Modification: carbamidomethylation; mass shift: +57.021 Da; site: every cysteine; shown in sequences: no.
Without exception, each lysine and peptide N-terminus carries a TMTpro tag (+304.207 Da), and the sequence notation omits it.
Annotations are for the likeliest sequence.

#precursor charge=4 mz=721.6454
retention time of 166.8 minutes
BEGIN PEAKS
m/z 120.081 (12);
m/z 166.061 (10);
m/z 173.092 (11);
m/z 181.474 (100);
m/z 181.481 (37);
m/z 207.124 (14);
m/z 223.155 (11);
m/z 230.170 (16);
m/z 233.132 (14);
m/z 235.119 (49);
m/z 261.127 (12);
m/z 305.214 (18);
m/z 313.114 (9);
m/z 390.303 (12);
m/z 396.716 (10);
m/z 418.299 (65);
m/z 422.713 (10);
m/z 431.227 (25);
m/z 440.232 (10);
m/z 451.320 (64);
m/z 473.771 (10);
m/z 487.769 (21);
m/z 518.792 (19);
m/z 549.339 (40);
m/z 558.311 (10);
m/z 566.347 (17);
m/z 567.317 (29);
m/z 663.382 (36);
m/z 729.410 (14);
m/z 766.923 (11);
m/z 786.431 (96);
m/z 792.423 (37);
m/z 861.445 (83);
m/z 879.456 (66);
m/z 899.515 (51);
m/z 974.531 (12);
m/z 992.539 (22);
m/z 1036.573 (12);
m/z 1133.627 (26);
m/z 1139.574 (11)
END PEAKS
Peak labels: internal TA at 173.092, internal PH-CO at 207.124, internal LM[+15.9949]-CO at 233.132, internal PH at 235.119, internal LM[+15.9949] at 261.127, whole tag at 305.214, a1 at 390.303, b1 at 418.299, y1 at 451.320, y6^2 at 518.792, b2 at 549.339, y7-H2O^2 at 558.311, y2 at 566.347, y7^2 at 567.317, b3 at 663.382, y3 at 729.410, y11^2 at 766.923, y4 at 786.431, b4 at 792.423, b5-H2O at 861.445, b5 at 879.456, y5 at 899.515, b6-H2O at 974.531, b6 at 992.539, y6 at 1036.573, y7 at 1133.627, b7 at 1139.574
Likeliest peptide: LMNESLM[+15.9949]LVTALNPHIGYDK 99%
Modifications: oxidation on M7 | Molecular formula: C116[13C]14H213N27[15N]4O37S2 | Explained intensity: 75% | Backbone bonds with an ion: 15 of 19 | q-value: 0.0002 | Neutral mass: 2882.552 Da

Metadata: The study covers Homo sapiens and Mus musculus. Conditions of this sample: run type: fraction series; material: hippocampus; tmt channels: wild type and Crbn knockout mice (4 each); fraction: 10. The proteins had been digested by trypsin. Tandem mass spectra were obtained on Orbitrap Eclipse by means of HCD fragmentation.